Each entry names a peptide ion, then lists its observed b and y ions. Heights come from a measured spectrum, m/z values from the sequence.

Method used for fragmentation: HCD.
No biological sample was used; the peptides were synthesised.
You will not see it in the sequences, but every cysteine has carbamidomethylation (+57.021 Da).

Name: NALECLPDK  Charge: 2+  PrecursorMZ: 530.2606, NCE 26
147.113[30] [y1]
186.087[420] [b2]
262.140[20] [y2]
299.171[290] [b3]
359.193[330] [y3]
381.179[10] [y6^2]
428.214[40] [b4]
437.721[110] [y7^2]
472.277[70] [y4]
473.239[30] [y8^2]
588.245[10] [b5]
632.307[300] [y5]
701.329[20] [b6]
761.350[850] [y6]
874.434[1000] [y7]
945.471[70] [y8]

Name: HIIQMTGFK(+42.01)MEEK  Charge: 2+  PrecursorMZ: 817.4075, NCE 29
147.113[70] [y1]
251.150[1000] [b2]
276.155[90] [y2]
364.234[240] [b3]
405.198[70] [y3]
492.293[140] [b4]
536.238[130] [y4]
549.792[60] [b9^2]
623.333[100] [b5]
706.344[140] [y5]
724.381[30] [b6]
781.403[20] [b7]
853.412[30] [y6]
910.434[190] [y7]
928.471[70] [b8]
1011.482[300] [y8]
1098.576[110] [b9]
1142.522[280] [y9]
1229.617[30] [b10]
1270.581[280] [y10]
1358.660[40] [b11]
1383.665[1000] [y11]
1487.702[20] [b12]
1496.749[110] [y12]

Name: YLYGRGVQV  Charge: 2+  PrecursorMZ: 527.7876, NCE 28
118.086[30] [y1]
246.145[30] [y2]
277.155[230] [b2]
389.714[30] [y7^2]
446.256[10] [y8^2]
469.248[20] [b8^2]
615.357[170] [y6]
653.341[10] [b5]
778.421[1000] [y7]
809.430[100] [b7]
891.505[110] [y8]
937.489[50] [b8]

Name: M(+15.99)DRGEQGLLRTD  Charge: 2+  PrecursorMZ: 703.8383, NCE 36
134.045[33] [y1]
235.092[196] [y2]
263.070[43] [b2]
391.194[185] [y3]
395.661[43] [b7^2]
419.171[33] [b3]
504.278[152] [y4]
572.807[1000] [y10^2]
586.796[130] [b10^2]
605.235[54] [b5]
617.362[65] [y5]
630.321[380] [y11^2]
637.320[120] [b11^2]
674.383[413] [y6]
733.293[33] [b6]
790.315[185] [b7]
802.442[337] [y7]
903.399[196] [b8]
931.484[130] [y8]
988.506[576] [y9]
1016.483[43] [b9]

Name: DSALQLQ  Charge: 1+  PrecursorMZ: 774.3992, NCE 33
147.076[625] [y1]
203.066[89] [b2]
260.160[393] [y2]
274.103[1000] [b3]
387.187[696] [b4]
388.219[89] [y3]
515.246[232] [b5]
628.330[125] [b6]

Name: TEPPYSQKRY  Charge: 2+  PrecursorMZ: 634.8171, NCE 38
182.081[80] [y1]
231.098[250] [b2]
338.182[50] [y2]
422.719[120] [y6^2]
466.277[60] [y3]
471.246[620] [y7^2]
519.772[920] [y8^2]
594.336[100] [y4]
681.368[420] [y5]
844.431[400] [y6]
941.484[1000] [y7]
1038.537[420] [y8]

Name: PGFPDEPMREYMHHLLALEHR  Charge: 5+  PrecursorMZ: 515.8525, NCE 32
155.081[960] [b2]
156.593[140] [y2^2]
175.119[590] [y1]
221.114[40] [y3^2]
277.656[100] [y4^2]
302.150[510] [b3]
312.178[1000] [y2]
313.174[210] [y5^2]
330.194[260] [y8^3]
369.716[70] [y6^2]
399.203[40] [b4]
426.259[110] [y7^2]
441.220[760] [y3]
494.788[450] [y8^2]
514.230[330] [b5]
554.305[530] [y4]
563.317[100] [y9^2]
575.582[440] [b14^3]
613.276[360] [b15^3]
625.342[890] [y5]
644.994[260] [y15^3]
650.971[190] [b16^3]
674.650[220] [b17^3]
688.008[230] [y16^3]
710.369[130] [y11^2]
726.351[490] [y17^3]
738.426[760] [y6]
758.702[660] [y18^3]
794.340[320] [b13^2]
851.510[440] [y7]
988.569[60] [y8]

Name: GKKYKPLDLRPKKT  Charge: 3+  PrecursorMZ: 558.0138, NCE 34
120.066[280] [y1]
186.124[530] [b2]
248.160[170] [y2]
314.219[170] [b3]
351.719[20] [b6^2]
371.750[1000] [y6^2]
376.255[10] [y3]
408.261[60] [b7^2]
465.774[60] [b8^2]
473.308[90] [y4]
477.282[280] [b4]
485.806[20] [y8^2]
534.332[460] [y9^2]
598.380[290] [y10^2]
600.367[40] [b10^2]
605.377[150] [b5]
629.409[60] [y5]
679.911[150] [y11^2]
712.940[140] [b12^2]
742.493[270] [y6]
743.959[340] [y12^2]
776.988[110] [b13^2]
857.520[150] [y7]
930.541[380] [b8]
970.604[80] [y8]
1067.657[600] [y9]
1195.752[30] [y10]
1358.815[20] [y11]

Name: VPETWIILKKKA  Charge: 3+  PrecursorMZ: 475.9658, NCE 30
197.128[71] [b2]
218.150[167] [y2]
294.216[48] [y5^2]
346.245[143] [y3]
350.758[48] [y6^2]
474.340[167] [y4]
500.339[71] [y8^2]
550.863[381] [y9^2]
587.424[286] [y5]
613.298[24] [b5]
615.384[357] [y10^2]
663.911[1000] [y11^2]
700.508[191] [y6]
726.382[48] [b6]
813.592[95] [y7]
999.671[48] [y8]
1100.719[71] [y9]

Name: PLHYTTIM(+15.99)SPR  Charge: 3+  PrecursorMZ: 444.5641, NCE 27
175.119[40] [y1]
180.106[30] [y3^2]
211.144[20] [b2]
253.623[50] [y4^2]
256.137[20] [b4^2]
272.172[80] [y2]
306.661[120] [b5^2]
310.165[90] [y5^2]
357.184[100] [b6^2]
359.204[400] [y3]
360.689[20] [y6^2]
413.727[20] [b7^2]
487.244[20] [b8^2]
506.239[1000] [y4]
511.266[80] [b4]
561.274[20] [y9^2]
612.314[70] [b5]
617.816[20] [y10^2]
619.323[180] [y5]
713.362[300] [b6]
720.371[110] [y6]
821.419[30] [y7]
826.446[50] [b7]
984.482[20] [y8]

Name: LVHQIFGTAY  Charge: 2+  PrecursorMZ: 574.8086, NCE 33
182.081[1000] [y1]
213.160[20] [b2]
253.118[440] [y2]
350.219[210] [b3]
354.166[10] [y3]
369.719[20] [b6^2]
411.187[10] [y4]
448.753[20] [b8^2]
478.277[430] [b4]
558.256[20] [y5]
591.361[420] [b5]
738.430[200] [b6]
795.451[140] [b7]
896.499[190] [b8]
967.536[70] [b9]

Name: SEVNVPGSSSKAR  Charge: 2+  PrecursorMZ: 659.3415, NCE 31
217.082[150] [b2]
316.150[60] [b3]
395.214[70] [y8^2]
430.193[180] [b4]
444.749[10] [y9^2]
529.262[100] [b5]
551.304[30] [y11^2]
692.369[40] [y7]
789.421[1000] [y8]
888.490[60] [y9]
1002.533[80] [y10]
1101.601[20] [y11]

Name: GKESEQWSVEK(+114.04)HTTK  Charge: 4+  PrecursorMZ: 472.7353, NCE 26
147.113[20] [y1]
186.124[80] [b2]
248.160[20] [y2]
266.124[30] [b5^2]
315.166[30] [b3]
319.510[10] [y7^3]
330.153[50] [b6^2]
348.521[40] [y8^3]
349.208[40] [y3]
364.706[30] [y5^2]
402.198[60] [b4]
410.547[60] [y9^3]
423.193[20] [b7^2]
429.227[90] [y6^2]
453.233[20] [y10^3]
468.225[30] [b11^3]
478.762[210] [y7^2]
486.267[50] [y4]
522.278[1000] [y8^2]
531.241[150] [b5]
581.276[70] [b14^3]
615.317[650] [y9^2]
659.299[200] [b6]
679.347[30] [y10^2]
728.405[50] [y5]
845.379[20] [b7]
857.448[100] [y6]
956.516[20] [y7]
1043.548[30] [y8]